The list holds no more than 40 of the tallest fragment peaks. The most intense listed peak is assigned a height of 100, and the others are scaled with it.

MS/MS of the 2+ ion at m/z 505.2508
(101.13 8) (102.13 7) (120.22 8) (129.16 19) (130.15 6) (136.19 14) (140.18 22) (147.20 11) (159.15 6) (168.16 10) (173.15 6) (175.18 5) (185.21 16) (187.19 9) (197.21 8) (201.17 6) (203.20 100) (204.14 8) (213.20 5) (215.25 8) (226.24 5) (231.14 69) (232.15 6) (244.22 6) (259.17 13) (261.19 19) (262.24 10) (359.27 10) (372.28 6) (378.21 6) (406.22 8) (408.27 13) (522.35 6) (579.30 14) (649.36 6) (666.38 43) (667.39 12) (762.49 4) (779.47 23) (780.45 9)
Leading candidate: TEISGNFNK
Estimated probability: 99%
Lower-ranked matches: n/a
Mods: none
Elemental formula: C43H68N12O16
Calculated monoisotopic mass: 1008.4876 Da
Precursor error: -0.6 ppm
Cleavages seen: 7 of 8
Observed mass: 1008.487 Da
Stretches of unproven order: T1-E2
Peak assignments: immonium F = 120.22 | y1-H2O+ = 129.16 | y1+ = 147.20 | a2+ = 203.20 | b2-H2O+ = 213.20 | b2+ = 231.14 | y2-NH3+ = 244.22 | y2+ = 261.19 | y3+ = 408.27 | y4+ = 522.35 | y5+ = 579.30 | y6-NH3+ = 649.36 | y6+ = 666.38 | y6+ M+1 = 667.39 | y7-NH3+ = 762.49 | y7+ = 779.47 | y7+ M+1 = 780.45

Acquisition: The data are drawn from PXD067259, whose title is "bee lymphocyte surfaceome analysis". Source species: Apis mellifera. Sample details: material: hemocytes; extract: cell-surface tryptic shaving peptides. Protease: trypsin. Instrument = Orbitrap Exploris 240; fragmentation = HCD. Expect fragment mass errors of up to 0.5 m/z.